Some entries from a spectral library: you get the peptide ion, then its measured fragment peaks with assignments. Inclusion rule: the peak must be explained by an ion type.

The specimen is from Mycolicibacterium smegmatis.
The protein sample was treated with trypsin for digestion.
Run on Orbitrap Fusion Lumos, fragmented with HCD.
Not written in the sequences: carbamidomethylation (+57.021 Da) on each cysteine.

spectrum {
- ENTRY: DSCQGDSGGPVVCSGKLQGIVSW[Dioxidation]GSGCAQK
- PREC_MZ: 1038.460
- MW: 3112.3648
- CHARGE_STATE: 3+
| Product m/z | Relative intensity | annotation |
| ----- | ----- | ----- |
| 175.07 | 15 | a(2) |
| 203.07 | 21 | b(2) |
| 254.15 | 21 | int. GPV |
| 289.10 | 61 | int. CQ |
| 299.17 | 22 | int. LQG |
| 345.09 | 63 | b(3)-H2O |
| 346.21 | 18 | y(3) |
| 363.09 | 27 | b(3) |
| 461.14 | 29 | int. CQGD |
| 548.17 | 29 | b(5) |
| 563.26 | 35 | y(5) |
| 707.31 | 100 | y(7) |
| 897.94 | 22 | y(17)++ |
| 925.37 | 23 | y(8) |
| 977.96 | 49 | y(18)++ |
| 1012.41 | 58 | y(9) |
| 1027.49 | 40 | y(19)++ |
| 1111.48 | 42 | y(10) |
| 1125.54 | 34 | y(21)++ |
| 1154.06 | 29 | y(22)++ |
| 1182.57 | 41 | y(23)++ |
| 1275.09 | 20 | y(25)-NH3++ |
| 1281.58 | 32 | y(12) |
| 1303.60 | 29 | y(26)-NH3++ |
| 1312.10 | 40 | y(26)++ |
| 1367.63 | 24 | y(27)-NH3++ |
}
Confidence in the match: 0.90

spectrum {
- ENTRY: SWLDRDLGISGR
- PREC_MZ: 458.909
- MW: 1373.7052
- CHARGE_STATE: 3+
| Product m/z | Relative intensity | annotation |
| ----- | ----- | ----- |
| 158.09 | 2 | y(1)-NH3 |
| 159.09 | 3 | immonium W |
| 175.12 | 5 | y(1) |
| 201.12 | 1 | int. IS |
| 215.11 | 2 | y(2)-NH3 |
| 246.12 | 28 | a(2) |
| 274.12 | 14 | b(2) |
| 302.15 | 2 | y(3)-NH3 |
| 319.17 | 10 | y(3) |
| 437.25 | 18 | y(8)++ |
| 489.28 | 11 | y(5) |
| 494.76 | 19 | y(9)++ |
| 500.24 | 5 | int. LDRD |
| 542.30 | 4 | y(10)-H2O++ |
| 542.79 | 4 | y(10)-NH3++ |
| 551.30 | 100 | y(10)++ |
| 602.36 | 6 | y(6) |
| 644.34 | 4 | y(11)++ |
| 644.84 | 4 | y(11)++ 13C |
| 717.39 | 3 | y(7) |
| 773.35 | 2 | b(6) |
| 943.46 | 3 | b(8) |
| 971.49 | 1 | y(9)-NH3 |
}
Confidence in the match: 0.99

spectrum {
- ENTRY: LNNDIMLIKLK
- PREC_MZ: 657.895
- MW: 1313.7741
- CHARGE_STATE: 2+
| Product m/z | Relative intensity | annotation |
| ----- | ----- | ----- |
| 129.10 | 55 | y(1)-H2O |
| 147.11 | 29 | y(1) |
| 211.11 | 22 | b(2)-NH3 |
| 228.13 | 69 | b(2) |
| 229.09 | 22 | int. NN |
| 242.18 | 27 | y(2)-H2O |
| 260.19 | 53 | y(2) |
| 342.17 | 11 | b(3) |
| 343.16 | 18 | int. NDI |
| 344.12 | 23 | int. NND |
| 358.21 | 13 | int. IML |
| 388.29 | 54 | y(3) |
| 440.17 | 29 | b(4)-NH3 |
| 457.20 | 41 | b(4) |
| 501.37 | 38 | y(4) |
| 544.33 | 19 | y(9)++ |
| 570.28 | 14 | b(5) |
| 601.35 | 29 | y(10)++ |
| 614.46 | 40 | y(5) |
| 745.49 | 100 | y(6) |
| 858.58 | 43 | y(7) |
| 973.60 | 41 | y(8) |
| 1070.62 | 12 | y(9)-NH3 |
| 1087.64 | 53 | y(9) |
}
Confidence in the match: 0.99

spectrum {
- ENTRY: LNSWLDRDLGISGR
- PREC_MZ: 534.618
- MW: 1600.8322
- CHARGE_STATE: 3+
| Product m/z | Relative intensity | annotation |
| ----- | ----- | ----- |
| 158.09 | 1 | y(1)-NH3 |
| 159.09 | 3 | immonium W |
| 175.12 | 3 | y(1) |
| 200.14 | 3 | a(2) |
| 211.11 | 10 | b(2)-NH3 |
| 228.13 | 15 | b(2) |
| 246.12 | 2 | int. SW-CO |
| 274.12 | 3 | int. SW |
| 297.15 | 3 | b(3)-H2O |
| 302.14 | 2 | y(3)-NH3 |
| 315.16 | 4 | b(3) |
| 319.17 | 9 | y(3) |
| 437.25 | 19 | y(8)++ |
| 489.28 | 22 | y(5) |
| 494.76 | 16 | y(9)++ |
| 551.30 | 49 | y(10)++ |
| 602.36 | 10 | y(6) |
| 644.34 | 30 | y(11)++ |
| 687.86 | 100 | y(12)++ |
| 735.87 | 8 | y(13)-H2O++ |
| 736.37 | 17 | y(13)-NH3++ |
| 744.88 | 46 | y(13)++ |
| 971.48 | 2 | y(9)-NH3 |
| 983.46 | 3 | b(8)-NH3 |
| 1000.48 | 3 | b(8) |
| 1084.58 | 2 | y(10)-NH3 |
| 1153.55 | 1 | b(10)-NH3 |
| 1170.59 | 1 | b(10) |
}
Confidence in the match: 0.99